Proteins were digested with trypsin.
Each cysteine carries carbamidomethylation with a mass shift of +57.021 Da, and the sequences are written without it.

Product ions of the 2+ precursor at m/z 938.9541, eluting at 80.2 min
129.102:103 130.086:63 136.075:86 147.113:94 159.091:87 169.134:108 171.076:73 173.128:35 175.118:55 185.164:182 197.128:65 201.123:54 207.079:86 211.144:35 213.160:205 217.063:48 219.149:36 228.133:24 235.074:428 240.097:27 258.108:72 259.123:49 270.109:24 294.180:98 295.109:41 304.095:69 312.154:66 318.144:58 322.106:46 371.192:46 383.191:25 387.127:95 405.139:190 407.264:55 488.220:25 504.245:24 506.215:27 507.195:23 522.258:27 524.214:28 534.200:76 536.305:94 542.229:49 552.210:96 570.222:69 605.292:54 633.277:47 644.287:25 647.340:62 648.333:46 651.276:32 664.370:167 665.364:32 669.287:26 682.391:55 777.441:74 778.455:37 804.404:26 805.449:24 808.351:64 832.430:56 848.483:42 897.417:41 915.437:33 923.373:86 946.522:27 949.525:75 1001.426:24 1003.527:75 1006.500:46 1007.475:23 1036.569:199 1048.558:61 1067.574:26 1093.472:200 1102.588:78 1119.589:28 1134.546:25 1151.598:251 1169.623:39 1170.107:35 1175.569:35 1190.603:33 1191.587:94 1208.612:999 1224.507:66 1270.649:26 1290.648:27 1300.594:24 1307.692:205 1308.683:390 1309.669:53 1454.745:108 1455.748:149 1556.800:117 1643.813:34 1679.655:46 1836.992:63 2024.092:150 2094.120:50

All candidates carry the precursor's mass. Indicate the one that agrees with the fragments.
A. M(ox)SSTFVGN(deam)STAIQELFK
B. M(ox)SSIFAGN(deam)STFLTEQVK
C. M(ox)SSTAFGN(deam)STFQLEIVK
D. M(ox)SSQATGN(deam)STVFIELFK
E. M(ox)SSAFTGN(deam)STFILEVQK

Candidate A: M(ox)SSTFVGN(deam)STAIQELFK. The matched b and y ions number 17 for A, 4 for B, 4 for C, 6 for D and 3 for E.

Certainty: 0.99
Assignments:
m/z 129.102: y(1)-H2O
m/z 130.086: y(1)-NH3
m/z 147.113: y(1)
m/z 171.076: b(2)-CH4SO
m/z 207.079: a(2)
m/z 217.063: b(2)-H2O
m/z 235.074: b(2)
m/z 258.108: b(3)-CH4SO
m/z 294.180: y(2)
m/z 304.095: b(3)-H2O
m/z 322.106: b(3)
m/z 371.192: int IQE
m/z 405.139: b(4)-H2O
m/z 407.264: y(3)
m/z 536.305: y(4)
m/z 542.229: a(5)
m/z 552.210: b(5)-H2O
m/z 570.222: b(5)
m/z 605.292: b(6)-CH4SO
m/z 647.340: y(5)-NH3
m/z 651.276: b(6)-H2O
m/z 664.370: y(5)
m/z 669.287: b(6)
m/z 777.441: y(6)
m/z 848.483: y(7)
m/z 949.525: y(8)
m/z 1036.569: y(9)
m/z 1151.598: y(10)
m/z 1190.603: y(11)-H2O
m/z 1191.587: y(11)-NH3
m/z 1208.612: y(11)
m/z 1290.648: y(12)-NH3
m/z 1307.692: y(12)
m/z 1454.745: y(13)
m/z 1455.748: y(13) 13C